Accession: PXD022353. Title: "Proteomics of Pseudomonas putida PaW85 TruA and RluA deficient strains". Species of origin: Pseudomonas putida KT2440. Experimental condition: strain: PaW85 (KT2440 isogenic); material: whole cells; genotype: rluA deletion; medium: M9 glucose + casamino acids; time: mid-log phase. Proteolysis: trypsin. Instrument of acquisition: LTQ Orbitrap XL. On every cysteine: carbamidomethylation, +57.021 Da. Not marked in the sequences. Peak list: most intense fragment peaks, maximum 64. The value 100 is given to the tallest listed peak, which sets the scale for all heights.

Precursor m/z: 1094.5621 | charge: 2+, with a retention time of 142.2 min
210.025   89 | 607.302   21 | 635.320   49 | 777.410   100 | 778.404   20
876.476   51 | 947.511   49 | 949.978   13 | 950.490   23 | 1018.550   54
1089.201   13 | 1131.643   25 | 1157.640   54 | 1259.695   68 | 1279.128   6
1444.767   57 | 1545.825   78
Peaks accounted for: {"607.30": "y6", "777.41": "y8", "876.48": "y9", "947.51": "y10", "1018.55": "y11", "1131.64": "y12", "1259.70": "y14", "1444.77": "y16", "1545.83": "y17"}
Proposed sequence: LDNGSGVTGQGALAAVGLNSGTTK
How sure: 90%
PTMs: none
Monoisotopic mass: 2187.1131 Da
Explained intensity: 65%
Backbone bonds with an ion: 9 of 23
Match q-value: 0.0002
Neutral mass: 2187.110 Da
Residues whose order the peaks leave open: L1-V7, G9-Q10, G11-A12, G17-L18, N19-K24